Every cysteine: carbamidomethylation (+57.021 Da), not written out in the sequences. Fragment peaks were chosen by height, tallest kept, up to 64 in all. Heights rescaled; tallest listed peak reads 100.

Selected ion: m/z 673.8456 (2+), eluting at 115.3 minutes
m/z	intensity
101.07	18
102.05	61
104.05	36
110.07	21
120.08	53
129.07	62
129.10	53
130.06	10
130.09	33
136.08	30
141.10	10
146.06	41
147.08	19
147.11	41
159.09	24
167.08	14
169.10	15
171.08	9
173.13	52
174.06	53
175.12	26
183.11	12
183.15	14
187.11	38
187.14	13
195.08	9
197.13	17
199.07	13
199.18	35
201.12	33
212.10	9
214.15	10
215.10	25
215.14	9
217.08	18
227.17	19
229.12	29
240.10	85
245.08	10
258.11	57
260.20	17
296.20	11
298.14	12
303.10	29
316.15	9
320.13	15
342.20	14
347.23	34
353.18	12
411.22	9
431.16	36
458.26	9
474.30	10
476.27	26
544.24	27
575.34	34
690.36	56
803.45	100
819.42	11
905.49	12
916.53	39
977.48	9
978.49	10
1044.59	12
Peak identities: y1 +K 147.11; y2 +L 260.20; y3 +S 347.23; y4 +E 476.27; y5 +V 575.34; y6 +D 690.36; y7 +L 803.45; y8 +I 916.53; y9 +Q 1044.59; b1 +[Acetyl]-M 174.06; b2 +E 303.10; b3 +Q 431.16; b4 +I 544.24; y1-H2O 129.10; y1-NH3 130.09; y4-H2O 458.26; a1 146.06; int. VES-H2O 298.14; int. VES 316.15; int. ILD 342.20; immonium Q 101.07; immonium E 102.05; immonium M 104.05
Candidate peptides:
1. [Acetyl]-MEQILDVESLK, 99%
PTMs: acetylation on the N-terminus
Calculated monoisotopic mass: 1345.6799 Da
Precursor mass error: -2.4 ppm
Bond coverage: 10 of 10
Precursor neutral mass: 1345.677 Da
Order not fixed by the main ion series: none

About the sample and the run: Species sampled: Brugia malayi. The peptides come from proteins digested with trypsin. How were the spectra acquired? On Q Exactive, using HCD.